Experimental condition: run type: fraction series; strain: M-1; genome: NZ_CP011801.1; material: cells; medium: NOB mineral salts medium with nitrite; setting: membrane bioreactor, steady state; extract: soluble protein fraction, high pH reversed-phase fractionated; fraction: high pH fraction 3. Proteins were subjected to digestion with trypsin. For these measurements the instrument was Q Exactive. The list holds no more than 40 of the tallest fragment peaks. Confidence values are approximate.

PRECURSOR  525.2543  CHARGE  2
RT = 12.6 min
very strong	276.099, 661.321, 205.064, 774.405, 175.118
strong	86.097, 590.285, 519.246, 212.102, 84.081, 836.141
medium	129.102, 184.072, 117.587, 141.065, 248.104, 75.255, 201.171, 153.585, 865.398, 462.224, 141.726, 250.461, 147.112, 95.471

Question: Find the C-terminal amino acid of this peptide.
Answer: Arginine, symbol R.

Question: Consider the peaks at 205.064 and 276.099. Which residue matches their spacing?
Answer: The difference is 71.035, which corresponds to alanine (A), residue mass 71.037.

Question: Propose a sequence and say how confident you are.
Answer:
  M(ox)GAIAAGATDR (prob. 99%)

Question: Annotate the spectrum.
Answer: 175.118 y1 | 462.224 y4 | 519.246 y5 | 590.285 y6 | 661.321 y7 | 774.405 y8 | 205.064 b2 | 276.099 b3 | 141.065 b2-CH4SO | 212.102 b3-CH4SO | 248.104 a3 | 86.097 L/I immonium

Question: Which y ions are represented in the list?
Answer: y1, y4, y5, y6, y7 and y8.